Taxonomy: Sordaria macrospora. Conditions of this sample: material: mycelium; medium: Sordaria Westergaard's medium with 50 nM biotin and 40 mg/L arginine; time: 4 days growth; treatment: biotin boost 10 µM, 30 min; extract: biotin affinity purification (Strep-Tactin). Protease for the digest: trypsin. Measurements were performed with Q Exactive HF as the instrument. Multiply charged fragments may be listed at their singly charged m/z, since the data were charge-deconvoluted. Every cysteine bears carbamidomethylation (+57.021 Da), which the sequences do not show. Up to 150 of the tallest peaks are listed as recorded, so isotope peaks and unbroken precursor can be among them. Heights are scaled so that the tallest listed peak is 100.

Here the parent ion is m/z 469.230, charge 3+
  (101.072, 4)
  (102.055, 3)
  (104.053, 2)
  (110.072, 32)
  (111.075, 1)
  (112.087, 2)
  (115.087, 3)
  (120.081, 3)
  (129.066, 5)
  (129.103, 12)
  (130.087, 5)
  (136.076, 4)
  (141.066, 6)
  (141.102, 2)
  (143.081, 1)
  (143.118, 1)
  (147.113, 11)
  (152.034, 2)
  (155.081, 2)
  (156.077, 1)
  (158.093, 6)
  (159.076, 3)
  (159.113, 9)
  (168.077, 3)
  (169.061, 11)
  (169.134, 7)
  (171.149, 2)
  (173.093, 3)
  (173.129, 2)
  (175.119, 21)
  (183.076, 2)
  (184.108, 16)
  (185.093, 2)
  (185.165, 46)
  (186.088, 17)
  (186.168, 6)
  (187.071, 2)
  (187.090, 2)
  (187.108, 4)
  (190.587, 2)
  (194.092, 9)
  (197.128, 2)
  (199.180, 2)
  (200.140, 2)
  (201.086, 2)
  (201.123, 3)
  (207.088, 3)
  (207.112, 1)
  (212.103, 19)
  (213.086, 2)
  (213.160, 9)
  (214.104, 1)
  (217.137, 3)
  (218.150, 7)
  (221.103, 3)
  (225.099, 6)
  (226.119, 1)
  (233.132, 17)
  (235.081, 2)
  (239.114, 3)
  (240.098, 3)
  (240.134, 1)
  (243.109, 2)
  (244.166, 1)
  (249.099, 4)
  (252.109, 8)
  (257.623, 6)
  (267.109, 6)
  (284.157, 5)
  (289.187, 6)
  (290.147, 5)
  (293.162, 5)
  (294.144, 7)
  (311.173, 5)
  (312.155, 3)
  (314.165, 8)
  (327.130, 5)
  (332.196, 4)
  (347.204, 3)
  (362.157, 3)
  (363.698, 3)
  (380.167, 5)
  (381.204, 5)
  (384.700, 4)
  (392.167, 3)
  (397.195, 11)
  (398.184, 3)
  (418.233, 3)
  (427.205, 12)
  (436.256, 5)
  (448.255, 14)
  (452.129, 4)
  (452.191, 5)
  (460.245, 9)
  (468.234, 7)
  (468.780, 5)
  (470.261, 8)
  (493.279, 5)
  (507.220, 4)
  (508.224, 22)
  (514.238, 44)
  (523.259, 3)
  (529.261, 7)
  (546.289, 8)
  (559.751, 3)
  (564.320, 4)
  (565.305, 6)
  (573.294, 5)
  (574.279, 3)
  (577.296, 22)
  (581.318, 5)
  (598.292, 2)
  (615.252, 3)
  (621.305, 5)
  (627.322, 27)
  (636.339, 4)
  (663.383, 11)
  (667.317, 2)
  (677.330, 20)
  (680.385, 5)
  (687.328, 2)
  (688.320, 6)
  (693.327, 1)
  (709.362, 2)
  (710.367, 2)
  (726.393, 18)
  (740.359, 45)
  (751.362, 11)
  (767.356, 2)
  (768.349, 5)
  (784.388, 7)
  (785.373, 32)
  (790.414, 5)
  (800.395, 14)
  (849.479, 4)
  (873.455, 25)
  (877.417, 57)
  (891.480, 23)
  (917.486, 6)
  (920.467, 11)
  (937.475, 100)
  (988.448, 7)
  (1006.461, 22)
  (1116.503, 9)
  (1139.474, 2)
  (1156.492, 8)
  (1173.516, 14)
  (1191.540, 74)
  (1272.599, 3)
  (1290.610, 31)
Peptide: HNQQIPN[Deamidated]NHFR
Confidence in the match: long shot, 25%
Next best: HNQQIPNN[Deamidated]HFR, long shot, 15%; none of these, toss-up, 60%
Localization is not certain.
Neutral mass: 1404.668 Da
Fragment annotation (top candidate):
| m/z | ion |
|---|---|
| 101.072 | immonium Q |
| 110.072 | immonium H |
| 111.075 | immonium H iso1 |
| 112.087 | immonium R-NH3 |
| 120.081 | immonium F |
| 158.093 | y(1)-NH3 |
| 175.119 | y(1) |
| 190.587 | b(3)++ |
| 235.081 | b(2)-NH3 |
| 252.109 | b(2) |
| 362.157 | b(3)-H2O |
| 380.167 | b(3) |
| 508.224 | b(4) |
| 573.294 | y(4) |
| 621.305 | b(5) |
| 688.320 | y(5) |
| 768.349 | y(6)-NH3 |
| 785.373 | y(6) |